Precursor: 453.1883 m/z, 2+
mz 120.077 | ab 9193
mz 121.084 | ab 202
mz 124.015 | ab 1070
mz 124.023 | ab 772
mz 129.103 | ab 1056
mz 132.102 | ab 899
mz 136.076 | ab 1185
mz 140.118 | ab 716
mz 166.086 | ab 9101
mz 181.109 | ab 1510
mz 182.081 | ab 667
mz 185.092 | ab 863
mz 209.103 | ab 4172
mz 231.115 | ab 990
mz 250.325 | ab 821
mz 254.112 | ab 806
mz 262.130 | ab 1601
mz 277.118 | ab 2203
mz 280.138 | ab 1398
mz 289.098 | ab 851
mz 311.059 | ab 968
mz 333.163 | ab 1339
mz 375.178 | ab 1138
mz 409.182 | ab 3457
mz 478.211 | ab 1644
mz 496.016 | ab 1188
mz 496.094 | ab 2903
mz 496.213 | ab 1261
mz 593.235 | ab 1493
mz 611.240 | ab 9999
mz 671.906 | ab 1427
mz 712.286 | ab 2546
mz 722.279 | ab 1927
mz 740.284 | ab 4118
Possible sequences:
1. HAAESDEF [99%]
Elemental formula: C38H52N10O16; Calculated monoisotopic mass: 904.3563 Da; Protein: Cell division cycle protein 27 homolog (CDC27, P30260); Residues: 817-824; Protein's organism: Homo sapiens
What each peak is: 166.086 (y1 +F); 209.103 (b2 +HA); 280.138 (b3 +A); 409.182 (b4 +E); 496.213 (b5 +S); 611.240 (b6 +D); 740.284 (b7 +E); 277.118 (y2-H2O); 262.130 (b3-H2O); 593.235 (b6-H2O); 722.279 (b7-H2O); 181.109 (a2); 712.286 (a7)

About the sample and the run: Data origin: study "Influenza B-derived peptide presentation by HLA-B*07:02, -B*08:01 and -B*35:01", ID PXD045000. The sample was prepared from Homo sapiens. Recorded for this sample: strain: C1R.B*35:01; material: B-lymphoblastoid cells; genotype: transfected with HLA-B*35:01; treatment: uninfected; extract: HLA class I peptides immunopurified with W6/32 antibody; fraction: pool 9. Sample preparation did not include digestion with a protease. The peptides were measured on Q Exactive.